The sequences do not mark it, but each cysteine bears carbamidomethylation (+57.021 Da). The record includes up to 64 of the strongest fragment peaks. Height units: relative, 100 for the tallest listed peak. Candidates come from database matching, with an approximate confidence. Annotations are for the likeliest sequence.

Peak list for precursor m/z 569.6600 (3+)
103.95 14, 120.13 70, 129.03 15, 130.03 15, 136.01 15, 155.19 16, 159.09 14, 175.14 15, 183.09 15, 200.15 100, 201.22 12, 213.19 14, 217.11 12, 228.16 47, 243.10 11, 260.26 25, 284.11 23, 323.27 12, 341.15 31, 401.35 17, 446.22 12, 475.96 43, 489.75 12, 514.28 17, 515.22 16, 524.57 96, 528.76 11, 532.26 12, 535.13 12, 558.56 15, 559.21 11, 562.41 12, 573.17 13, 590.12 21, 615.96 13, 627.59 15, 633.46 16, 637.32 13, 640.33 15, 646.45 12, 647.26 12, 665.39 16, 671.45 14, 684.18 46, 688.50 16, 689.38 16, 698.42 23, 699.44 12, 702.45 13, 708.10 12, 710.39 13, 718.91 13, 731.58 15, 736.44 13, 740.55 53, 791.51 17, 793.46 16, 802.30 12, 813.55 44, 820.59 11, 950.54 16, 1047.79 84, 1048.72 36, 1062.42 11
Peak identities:
y1 175.14
y3 401.35
y4 514.28
y5 627.59
y6 698.42
y7 813.55
y8 950.54
y8++ 475.96
y9 1047.79
y9++ 524.57
y10++ 590.12
y11++ 633.46
y12++ 684.18
y13++ 740.55
b2 228.16
b3 341.15
b13++ 710.39
b3-H2O 323.27
a2 200.15
Imm-M 103.95
y6 iso1 699.44
y9 iso1 1048.72
Top hit: NLLTSMPHDAIILLR
Assignment confidence: 99%
Mods: none
Monoisotopic mass: 1705.9549 Da
Bond coverage: 13 of 14
Protein's organism: Homo sapiens

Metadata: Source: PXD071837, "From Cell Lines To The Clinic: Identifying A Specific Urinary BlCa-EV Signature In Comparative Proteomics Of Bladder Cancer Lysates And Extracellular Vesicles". Material from Homo sapiens was analysed. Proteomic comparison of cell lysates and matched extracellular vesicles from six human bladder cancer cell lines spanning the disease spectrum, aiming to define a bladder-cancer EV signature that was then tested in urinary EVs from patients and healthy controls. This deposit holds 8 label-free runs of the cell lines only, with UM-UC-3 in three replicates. Digestion was done with trypsin. Measured on Orbitrap Eclipse (HCD). Expect fragment mass errors of up to 0.5 m/z.